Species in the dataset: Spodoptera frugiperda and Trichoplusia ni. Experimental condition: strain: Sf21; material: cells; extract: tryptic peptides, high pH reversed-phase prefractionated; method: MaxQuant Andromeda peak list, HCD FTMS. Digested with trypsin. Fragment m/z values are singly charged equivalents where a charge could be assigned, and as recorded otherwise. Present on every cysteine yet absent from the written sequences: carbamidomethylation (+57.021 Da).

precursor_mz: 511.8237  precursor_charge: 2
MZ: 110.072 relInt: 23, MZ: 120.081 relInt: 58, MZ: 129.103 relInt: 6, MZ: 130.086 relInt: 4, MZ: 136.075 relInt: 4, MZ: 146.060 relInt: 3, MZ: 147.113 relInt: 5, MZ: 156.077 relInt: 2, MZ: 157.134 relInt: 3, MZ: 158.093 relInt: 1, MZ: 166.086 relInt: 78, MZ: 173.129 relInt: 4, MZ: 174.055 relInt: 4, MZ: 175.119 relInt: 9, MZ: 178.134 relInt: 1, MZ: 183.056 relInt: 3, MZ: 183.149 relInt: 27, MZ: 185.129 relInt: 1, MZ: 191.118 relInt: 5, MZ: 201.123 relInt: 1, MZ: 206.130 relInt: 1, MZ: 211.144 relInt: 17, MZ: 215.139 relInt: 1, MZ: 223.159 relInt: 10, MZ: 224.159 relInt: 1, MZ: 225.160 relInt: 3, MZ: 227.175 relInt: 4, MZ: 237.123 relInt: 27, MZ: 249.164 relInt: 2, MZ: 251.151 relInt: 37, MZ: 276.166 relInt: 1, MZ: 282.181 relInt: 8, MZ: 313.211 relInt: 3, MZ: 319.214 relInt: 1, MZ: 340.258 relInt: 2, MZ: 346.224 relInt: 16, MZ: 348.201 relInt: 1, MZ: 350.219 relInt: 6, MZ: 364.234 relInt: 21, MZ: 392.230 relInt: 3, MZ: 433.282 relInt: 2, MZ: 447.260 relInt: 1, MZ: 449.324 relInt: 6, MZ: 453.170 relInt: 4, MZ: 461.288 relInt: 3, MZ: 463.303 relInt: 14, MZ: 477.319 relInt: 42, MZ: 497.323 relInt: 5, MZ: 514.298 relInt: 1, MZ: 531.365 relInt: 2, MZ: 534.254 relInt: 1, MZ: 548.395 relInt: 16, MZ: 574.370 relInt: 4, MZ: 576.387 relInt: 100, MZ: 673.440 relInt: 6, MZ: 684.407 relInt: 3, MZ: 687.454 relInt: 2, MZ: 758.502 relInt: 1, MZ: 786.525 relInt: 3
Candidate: HLLLVPIAF
Reliability: possible
Not ruled out: HIILVPIAF - possible
Mass alone cannot separate the I and L versions.
Fragment matches (first sequence): 576.39 b5, 166.09 y1, 120.08 imm. F, 477.32 b4, 251.15 b2, 183.15 internal PI-CO, 237.12 y2, 110.07 imm. H, 364.23 b3, 211.14 internal PI, 548.40 a5, 346.22 b3-H2O, 223.16 a2, 282.18 internal PIA, 673.44 b6, 449.32 a4, 227.18 internal LL, 157.13 internal IA-CO, 786.53 b7, 340.26 internal LLL, 185.13 internal IA, 447.26 y4